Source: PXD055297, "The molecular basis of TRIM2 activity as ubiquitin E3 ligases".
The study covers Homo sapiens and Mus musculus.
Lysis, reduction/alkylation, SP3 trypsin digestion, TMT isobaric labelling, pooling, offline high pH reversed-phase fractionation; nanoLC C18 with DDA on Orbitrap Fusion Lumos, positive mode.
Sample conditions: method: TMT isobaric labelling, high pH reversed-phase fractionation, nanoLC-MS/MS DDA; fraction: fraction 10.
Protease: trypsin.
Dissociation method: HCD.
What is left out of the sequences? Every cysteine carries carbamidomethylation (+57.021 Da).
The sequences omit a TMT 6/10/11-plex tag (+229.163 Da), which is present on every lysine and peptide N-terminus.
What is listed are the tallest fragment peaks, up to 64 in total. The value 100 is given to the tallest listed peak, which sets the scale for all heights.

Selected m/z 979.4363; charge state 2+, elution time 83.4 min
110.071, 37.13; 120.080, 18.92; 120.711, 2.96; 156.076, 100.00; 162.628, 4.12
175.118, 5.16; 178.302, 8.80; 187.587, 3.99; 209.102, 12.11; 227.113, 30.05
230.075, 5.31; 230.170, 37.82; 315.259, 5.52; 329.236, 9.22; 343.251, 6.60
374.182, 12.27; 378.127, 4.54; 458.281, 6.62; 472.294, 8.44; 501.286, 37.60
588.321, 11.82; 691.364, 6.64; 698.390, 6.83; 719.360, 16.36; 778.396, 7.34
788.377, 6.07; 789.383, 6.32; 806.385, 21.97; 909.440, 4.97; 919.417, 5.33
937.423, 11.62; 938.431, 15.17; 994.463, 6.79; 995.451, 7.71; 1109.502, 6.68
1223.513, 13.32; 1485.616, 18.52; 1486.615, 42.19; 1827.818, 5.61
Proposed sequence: VGDSMSMGNDFDVFAH
Conf.: confident
Not ruled out: none
Mods: only the fixed ones; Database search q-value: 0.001; Protein match: Protein-glutamine gamma-glutamyltransferase 2 (Tgm2, P21981); Location: 479-494; Measured neutral mass: 1956.858 Da
Peak annotations: 156.076 -> y1, 227.113 -> y2, 374.182 -> y3, 329.236 -> b1, 501.286 -> b3, 588.321 -> b4, 719.360 -> b5, 806.385 -> b6, 937.423 -> b7, 994.463 -> b8, 1223.513 -> b10, 1485.616 -> b12, 209.102 -> y2-H2O, 788.377 -> b6-H2O, 919.417 -> b7-H2O, 691.364 -> a5, 778.396 -> a6, 909.440 -> a7, 230.075 -> internal ND, 378.127 -> internal DFD, 110.071 -> imm. H, 120.080 -> imm. F, 230.170 -> intact tag